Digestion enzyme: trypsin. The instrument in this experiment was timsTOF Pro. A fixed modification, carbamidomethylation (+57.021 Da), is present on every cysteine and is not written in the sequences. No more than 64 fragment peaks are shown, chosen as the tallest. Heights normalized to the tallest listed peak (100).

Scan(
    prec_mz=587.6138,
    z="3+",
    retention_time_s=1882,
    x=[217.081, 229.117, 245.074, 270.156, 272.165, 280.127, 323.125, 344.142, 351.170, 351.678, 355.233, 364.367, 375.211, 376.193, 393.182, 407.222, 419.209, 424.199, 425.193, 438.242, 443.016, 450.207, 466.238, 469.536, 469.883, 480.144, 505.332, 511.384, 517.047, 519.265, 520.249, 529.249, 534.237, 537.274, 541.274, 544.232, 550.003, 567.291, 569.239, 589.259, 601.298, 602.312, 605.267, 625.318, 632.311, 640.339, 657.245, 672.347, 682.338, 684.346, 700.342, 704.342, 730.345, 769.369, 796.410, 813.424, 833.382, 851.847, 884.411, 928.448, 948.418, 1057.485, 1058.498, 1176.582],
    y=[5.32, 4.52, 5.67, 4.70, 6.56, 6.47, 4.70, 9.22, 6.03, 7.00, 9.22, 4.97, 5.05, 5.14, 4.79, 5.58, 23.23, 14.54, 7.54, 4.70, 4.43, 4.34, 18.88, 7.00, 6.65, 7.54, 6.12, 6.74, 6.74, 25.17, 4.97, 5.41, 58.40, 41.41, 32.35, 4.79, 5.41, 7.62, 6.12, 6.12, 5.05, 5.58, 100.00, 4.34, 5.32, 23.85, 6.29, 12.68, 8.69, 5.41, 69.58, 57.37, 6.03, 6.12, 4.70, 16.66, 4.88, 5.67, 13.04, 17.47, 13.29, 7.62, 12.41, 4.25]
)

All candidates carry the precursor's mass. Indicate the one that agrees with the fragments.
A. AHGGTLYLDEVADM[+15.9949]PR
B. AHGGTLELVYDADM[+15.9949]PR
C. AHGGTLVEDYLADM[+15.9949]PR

The peptide is AHGGTLYLDEVADM[+15.9949]PR (A). b and y ions matched: 14 for A, 5 for B and 5 for C.

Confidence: high
What each peak is: int(DE-CO) (217.081) | int(LD) (229.117) | int(DE) (245.074) | b8^2 (407.222) | y3 (419.209) | b5 (424.199) | b6-H2O (519.265) | b10-H2O^2 (520.249) | b10^2 (529.249) | y4 (534.237) | b6 (537.274) | y5-CH4SO (541.274) | y5 (605.267) | y6-CH4SO (640.339) | a7 (672.347) | b7-H2O (682.338) | b7 (700.342) | y6 (704.342) | b8 (813.424) | y7 (833.382) | y8-CH4SO (884.411) | b9 (928.448) | y8 (948.418) | b10 (1057.485)